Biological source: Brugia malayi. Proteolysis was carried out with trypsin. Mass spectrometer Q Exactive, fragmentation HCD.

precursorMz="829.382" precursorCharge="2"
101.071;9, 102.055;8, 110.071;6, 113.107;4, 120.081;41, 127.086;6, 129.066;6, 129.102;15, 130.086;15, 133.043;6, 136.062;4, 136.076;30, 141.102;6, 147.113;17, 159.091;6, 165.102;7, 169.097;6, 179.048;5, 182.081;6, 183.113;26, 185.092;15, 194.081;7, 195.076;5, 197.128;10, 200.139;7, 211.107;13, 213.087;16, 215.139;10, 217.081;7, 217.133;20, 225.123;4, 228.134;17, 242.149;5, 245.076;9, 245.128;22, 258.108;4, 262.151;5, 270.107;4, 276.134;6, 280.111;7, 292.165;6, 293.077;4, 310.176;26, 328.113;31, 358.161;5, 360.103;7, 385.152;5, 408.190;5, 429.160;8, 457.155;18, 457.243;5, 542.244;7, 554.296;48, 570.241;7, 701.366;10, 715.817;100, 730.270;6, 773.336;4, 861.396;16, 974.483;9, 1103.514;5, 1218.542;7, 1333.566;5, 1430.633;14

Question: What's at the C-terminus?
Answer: K = lysine.

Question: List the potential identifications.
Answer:
- LNPDDELC[Carbamidomethyl]FPFYK [0.99]

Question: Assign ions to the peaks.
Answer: immonium E 102.055; immonium F 120.081; y(1)-H2O 129.102; y(1)-NH3 130.086; immonium C(cam) 133.043; immonium Y 136.076; y(1) 147.113; internal PD-CO 185.092; a(2) 200.139; b(2)-NH3 211.107; internal PD 213.087; internal DE-CO 217.081; internal FP-CO 217.133; b(2) 228.134; internal DE 245.076; internal FP 245.128; y(2)-H2O 292.165; y(2) 310.176; internal PDD 328.113; internal DEL 358.161; internal DDE 360.103; internal PFY 408.190; internal PDDE 457.155; y(3) 457.243; y(4) 554.296; internal PDDEL 570.241; y(5) 701.366; y(11)++ 715.817; internal PDDELC[Carbamidomethyl] 730.270; y(6) 861.396; y(7) 974.483; y(8) 1103.514; y(9) 1218.542; y(10) 1333.566; y(11) 1430.633

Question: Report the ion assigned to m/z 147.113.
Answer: mz=147.113; ion=y(1); description=the last residue (K), charge 1+

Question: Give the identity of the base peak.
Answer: The peak at m/z 715.817 is y(11)++: the last 11 residues (PDDELCFPFYK), charge 2+.

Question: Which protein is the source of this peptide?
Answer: BMA-DNJ-7, isoform a (Bma-dnj-7, A0A0I9N506), residues 256 to 268; number of other genes with the same peptide: 1.

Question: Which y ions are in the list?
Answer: y1, y2, y3, y4, y5, y6, y7, y8, y9, y10 and y11.